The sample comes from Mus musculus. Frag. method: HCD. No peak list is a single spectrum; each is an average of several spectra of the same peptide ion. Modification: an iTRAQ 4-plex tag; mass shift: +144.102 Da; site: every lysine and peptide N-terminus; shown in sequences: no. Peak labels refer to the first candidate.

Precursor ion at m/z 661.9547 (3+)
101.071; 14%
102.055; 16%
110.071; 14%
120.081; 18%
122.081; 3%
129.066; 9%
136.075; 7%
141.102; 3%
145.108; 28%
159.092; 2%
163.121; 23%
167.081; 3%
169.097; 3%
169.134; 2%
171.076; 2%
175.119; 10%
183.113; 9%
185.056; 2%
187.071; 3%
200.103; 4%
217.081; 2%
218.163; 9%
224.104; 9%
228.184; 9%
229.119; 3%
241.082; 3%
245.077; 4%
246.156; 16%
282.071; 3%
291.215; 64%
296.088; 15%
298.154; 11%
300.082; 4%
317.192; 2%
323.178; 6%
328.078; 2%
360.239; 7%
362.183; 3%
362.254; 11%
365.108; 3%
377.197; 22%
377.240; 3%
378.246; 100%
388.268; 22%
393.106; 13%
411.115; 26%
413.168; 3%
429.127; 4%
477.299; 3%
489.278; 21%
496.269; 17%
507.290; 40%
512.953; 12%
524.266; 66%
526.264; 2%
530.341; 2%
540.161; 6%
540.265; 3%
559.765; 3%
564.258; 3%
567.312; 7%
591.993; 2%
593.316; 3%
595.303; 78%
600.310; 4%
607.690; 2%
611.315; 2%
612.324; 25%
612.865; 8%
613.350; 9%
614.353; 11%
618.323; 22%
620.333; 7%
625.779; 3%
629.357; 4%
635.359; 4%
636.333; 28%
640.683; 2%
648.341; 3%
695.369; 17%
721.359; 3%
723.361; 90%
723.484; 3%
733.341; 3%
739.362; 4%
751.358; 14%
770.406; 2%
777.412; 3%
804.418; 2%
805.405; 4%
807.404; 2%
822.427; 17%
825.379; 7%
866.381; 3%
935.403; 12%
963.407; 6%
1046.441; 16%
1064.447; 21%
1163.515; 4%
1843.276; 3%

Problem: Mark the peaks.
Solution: {"291.215": "y1 +K", "378.246": "y2 +S", "507.290": "y3 +E", "636.333": "y4 +E", "751.358": "y5 +D", "866.381": "y6 +D", "246.156": "b1 +T", "377.197": "b2 +M", "524.266": "b3 +F", "595.303": "b4 +A", "723.361": "b5 +Q", "822.427": "b6 +V", "360.239": "y2-H2O", "489.278": "y3-H2O", "618.323": "y4-H2O", "733.341": "y5-H2O", "935.403": "y7-H3PO4", "1064.447": "y8-H3PO4", "1163.515": "y9-H3PO4", "804.418": "b6-H2O", "805.405": "b6-NH3", "218.163": "a1", "496.269": "a3", "567.312": "a4", "695.369": "a5", "200.103": "int(AQ)", "217.081": "int(ES)", "229.119": "int(VE)", "245.077": "int(DE)", "101.071": "imm. Q", "102.055": "imm. E", "120.081": "imm. F", "145.108": "whole tag"}

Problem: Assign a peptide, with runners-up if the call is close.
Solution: TMFAQVES[Phospho]DDEESK, probability 99%

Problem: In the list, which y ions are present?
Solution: y1, y2, y3, y4, y5 and y6.

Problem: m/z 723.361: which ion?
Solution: m/z 723.361 is due to b5, that is, the first 5 residues (TMFAQ), charge 1+.